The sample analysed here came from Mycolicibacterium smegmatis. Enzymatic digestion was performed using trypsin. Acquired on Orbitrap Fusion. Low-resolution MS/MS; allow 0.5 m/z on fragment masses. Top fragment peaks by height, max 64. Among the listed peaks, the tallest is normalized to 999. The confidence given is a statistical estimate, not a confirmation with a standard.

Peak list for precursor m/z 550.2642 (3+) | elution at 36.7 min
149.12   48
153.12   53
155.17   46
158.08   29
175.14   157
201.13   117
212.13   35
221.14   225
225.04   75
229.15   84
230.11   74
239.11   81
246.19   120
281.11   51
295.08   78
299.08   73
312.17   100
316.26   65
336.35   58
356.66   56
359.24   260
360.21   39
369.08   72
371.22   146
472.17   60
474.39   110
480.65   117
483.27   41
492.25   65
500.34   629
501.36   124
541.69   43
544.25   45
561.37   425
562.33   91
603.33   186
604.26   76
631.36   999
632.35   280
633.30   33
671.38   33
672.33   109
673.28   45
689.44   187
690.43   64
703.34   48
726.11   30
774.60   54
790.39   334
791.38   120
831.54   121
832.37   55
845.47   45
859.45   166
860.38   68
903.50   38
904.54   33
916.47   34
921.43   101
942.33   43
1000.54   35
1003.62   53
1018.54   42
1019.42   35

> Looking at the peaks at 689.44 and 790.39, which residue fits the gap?
A gap of 100.95 fits threonine (T), residue mass 101.05.

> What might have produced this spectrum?
RVDEMPMTQSDIAR
Confidence: 99%

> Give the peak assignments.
[(175.14, "y(1)+"), (246.19, "y(2)+"), (359.24, "y(3)+"), (474.39, "y(4)+"), (561.37, "y(5)+"), (689.44, "y(6)+"), (790.39, "y(7)+"), (921.43, "y(8)+"), (1018.54, "y(9)+"), (371.22, "b(3)+"), (500.34, "b(4)+"), (631.36, "b(5)+"), (316.26, "b(5)++"), (859.45, "b(7)+"), (480.65, "b(8)++"), (229.15, "y(2)-NH3+"), (671.38, "y(6)-H2O+"), (672.33, "y(6)-NH3+"), (903.50, "y(8)-H2O+"), (1000.54, "y(9)-H2O+"), (239.11, "b(2)-NH3+"), (483.27, "b(4)-NH3+"), (603.33, "a(5)+"), (360.21, "y(3)+ 13C"), (501.36, "b(4)+ 13C"), (562.33, "y(5)+ 13C"), (632.35, "b(5)+ 13C"), (673.28, "y(6)-NH3+ 13C"), (690.43, "y(6)+ 13C"), (791.38, "y(7)+ 13C"), (860.38, "b(7)+ 13C")]

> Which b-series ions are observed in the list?
b3, b4, b5, b7 and b8.

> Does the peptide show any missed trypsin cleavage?
Yes, 1: after R1.